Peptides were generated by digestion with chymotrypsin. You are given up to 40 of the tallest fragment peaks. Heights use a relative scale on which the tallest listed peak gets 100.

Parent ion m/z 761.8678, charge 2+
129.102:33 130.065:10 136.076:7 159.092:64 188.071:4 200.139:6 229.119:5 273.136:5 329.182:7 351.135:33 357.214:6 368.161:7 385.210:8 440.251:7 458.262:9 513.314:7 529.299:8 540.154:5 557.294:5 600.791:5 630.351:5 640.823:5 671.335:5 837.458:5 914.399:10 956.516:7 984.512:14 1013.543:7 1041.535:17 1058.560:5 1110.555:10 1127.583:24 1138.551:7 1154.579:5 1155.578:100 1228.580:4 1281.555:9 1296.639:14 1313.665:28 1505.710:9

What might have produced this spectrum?
- IKDRPTGSEGNWY, 0.98

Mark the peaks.
136.076: immonium Y, 159.092: immonium W, 357.214: b3, 368.161: y2, 513.314: b4, 671.335: b12++, 837.458: b8-H2O, 956.516: a9, 984.512: b9, 1013.543: a10, 1041.535: b10, 1127.583: a11, 1138.551: b11-NH3, 1155.578: b11, 1281.555: y11